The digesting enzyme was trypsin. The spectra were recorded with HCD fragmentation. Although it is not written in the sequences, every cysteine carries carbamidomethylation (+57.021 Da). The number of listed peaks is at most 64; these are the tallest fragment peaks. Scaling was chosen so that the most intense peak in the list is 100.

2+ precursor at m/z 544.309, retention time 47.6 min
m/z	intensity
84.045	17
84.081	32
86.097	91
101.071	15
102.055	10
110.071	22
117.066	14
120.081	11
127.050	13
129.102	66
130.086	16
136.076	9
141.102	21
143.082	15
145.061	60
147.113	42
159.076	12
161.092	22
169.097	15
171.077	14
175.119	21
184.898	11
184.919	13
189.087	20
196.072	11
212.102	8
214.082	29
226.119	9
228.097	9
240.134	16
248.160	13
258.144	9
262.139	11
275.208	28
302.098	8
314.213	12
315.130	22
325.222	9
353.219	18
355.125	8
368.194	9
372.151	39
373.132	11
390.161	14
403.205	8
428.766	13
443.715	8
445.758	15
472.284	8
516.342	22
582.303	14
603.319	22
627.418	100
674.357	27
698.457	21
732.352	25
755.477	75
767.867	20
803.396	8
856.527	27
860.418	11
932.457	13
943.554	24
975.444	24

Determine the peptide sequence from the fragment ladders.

Precursor m/z = 544.309, charge = 2+, neutral mass = 1086.603 Da.

From a start of water plus a proton (19.018), the y ions read from the C-terminal end:
y1 147.113: +128.095 = K
y2 275.208: +128.095 = K
y? 627.418: +352.210 = a gap of unknown composition
y? 698.457: +71.039 = A
y? 755.477: +57.020 = G
y? 856.527: +101.050 = T
y? 943.554: +87.027 = S
MH+ - last y ion: 144.06 = a gap that may be G + S (this step gives no order)

In the b series, reading runs from the N-terminus and begins at a proton (1.007):
b? 145.061: +144.054 = a gap that may be G + S (this step gives no order)
b? 390.161: +245.100 = a gap that may be M + N (this step gives no order)

Together the steps give <144.054>STGA<352.210>KK, with each open stretch written as its mass.

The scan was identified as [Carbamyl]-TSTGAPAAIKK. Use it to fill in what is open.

144.054 Da is [Carbamyl]-T, whose residues add up to 144.053.
352.210 Da is PAAI, whose residues add up to 352.211.
Its calculated mass is 1086.603 Da, and the precursor gives 1086.603.

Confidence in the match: 0.99
Fragment annotation: imm(K-NH3) = 84.08, imm(L/I) = 86.10, a1 = 117.07, y1-H2O = 129.10, y1-NH3 = 130.09, AP-CO internal = 141.10, AA internal = 143.08, b1 = 145.06, y1 = 147.11, TG internal = 159.08, ST-CO internal = 161.09, AP internal = 169.10, ST-H2O internal = 171.08, ST internal = 189.09, b2-H2O = 214.08, GAP internal = 226.12, APA internal = 240.13, y2 = 275.21, y6 2+ = 314.21, b3-H2O = 315.13, PAAI internal = 353.22, b4-H2O = 372.15, b4 = 390.16, y9 2+ = 428.77, y10 2+ = 472.28, y6 = 627.42, y7 = 698.46, y8 = 755.48, y9 = 856.53, y10 = 943.55